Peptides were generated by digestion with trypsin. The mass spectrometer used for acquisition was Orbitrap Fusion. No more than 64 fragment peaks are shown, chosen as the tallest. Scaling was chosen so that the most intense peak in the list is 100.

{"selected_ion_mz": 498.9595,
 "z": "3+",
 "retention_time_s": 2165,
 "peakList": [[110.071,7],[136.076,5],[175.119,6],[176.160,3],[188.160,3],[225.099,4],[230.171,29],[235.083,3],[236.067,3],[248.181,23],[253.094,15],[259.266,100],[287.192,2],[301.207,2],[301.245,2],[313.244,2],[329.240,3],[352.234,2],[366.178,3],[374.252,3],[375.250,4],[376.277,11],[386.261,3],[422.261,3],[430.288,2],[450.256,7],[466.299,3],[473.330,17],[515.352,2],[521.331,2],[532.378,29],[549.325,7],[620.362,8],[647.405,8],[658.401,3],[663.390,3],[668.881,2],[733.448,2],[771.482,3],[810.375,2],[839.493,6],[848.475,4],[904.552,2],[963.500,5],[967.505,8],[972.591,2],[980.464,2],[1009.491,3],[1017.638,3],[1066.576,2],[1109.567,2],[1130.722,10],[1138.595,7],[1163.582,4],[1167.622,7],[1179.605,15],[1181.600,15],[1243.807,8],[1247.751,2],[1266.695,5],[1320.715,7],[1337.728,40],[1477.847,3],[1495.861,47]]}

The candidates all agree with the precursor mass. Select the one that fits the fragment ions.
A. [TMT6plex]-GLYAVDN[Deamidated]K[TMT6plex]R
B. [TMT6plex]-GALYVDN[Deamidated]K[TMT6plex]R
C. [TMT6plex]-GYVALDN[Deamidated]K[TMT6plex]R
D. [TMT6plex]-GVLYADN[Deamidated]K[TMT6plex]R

Candidate C.

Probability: 0.99
Identified fragments: imm(Y) at 136.08, y1 at 175.12, cleaved tag at 230.17, b1 at 287.19, a2 at 422.26, b2 at 450.26, y2-NH3 at 515.35, a3 at 521.33, y2 at 532.38, b3 at 549.33, b4 at 620.36, y3 at 647.41, b5 at 733.45, b6 at 848.48, b7 at 963.50